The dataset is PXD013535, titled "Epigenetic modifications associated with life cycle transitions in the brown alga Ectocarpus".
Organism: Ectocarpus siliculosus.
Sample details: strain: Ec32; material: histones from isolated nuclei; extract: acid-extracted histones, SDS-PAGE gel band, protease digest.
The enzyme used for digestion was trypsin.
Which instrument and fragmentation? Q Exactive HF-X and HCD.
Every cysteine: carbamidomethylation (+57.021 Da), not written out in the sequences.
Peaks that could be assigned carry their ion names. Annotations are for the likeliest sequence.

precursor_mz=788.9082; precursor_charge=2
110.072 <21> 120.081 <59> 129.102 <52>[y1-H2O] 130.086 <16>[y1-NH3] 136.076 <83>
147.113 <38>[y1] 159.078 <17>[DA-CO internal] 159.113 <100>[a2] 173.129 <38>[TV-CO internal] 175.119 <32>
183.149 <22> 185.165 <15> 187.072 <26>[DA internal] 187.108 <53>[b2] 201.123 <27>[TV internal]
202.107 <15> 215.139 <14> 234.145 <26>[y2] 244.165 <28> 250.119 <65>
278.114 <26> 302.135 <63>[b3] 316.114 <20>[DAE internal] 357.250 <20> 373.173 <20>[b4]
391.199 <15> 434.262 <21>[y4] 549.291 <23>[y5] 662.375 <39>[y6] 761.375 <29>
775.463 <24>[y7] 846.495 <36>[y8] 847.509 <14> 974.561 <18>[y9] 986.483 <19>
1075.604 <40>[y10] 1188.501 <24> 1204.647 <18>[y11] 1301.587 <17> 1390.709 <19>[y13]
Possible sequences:
#1 SVDAETQAILDTVSK (firm)
PTMs: none | Formula: C66H113N17O27 | Calculated monoisotopic mass: 1575.7992 Da | Protein match: Peptidase M24 domain-containing protein (Esi_0297_0001, D7FVN0) | Location: 363-377 | Species: Ectocarpus siliculosus | Precursor neutral mass: 1575.802 Da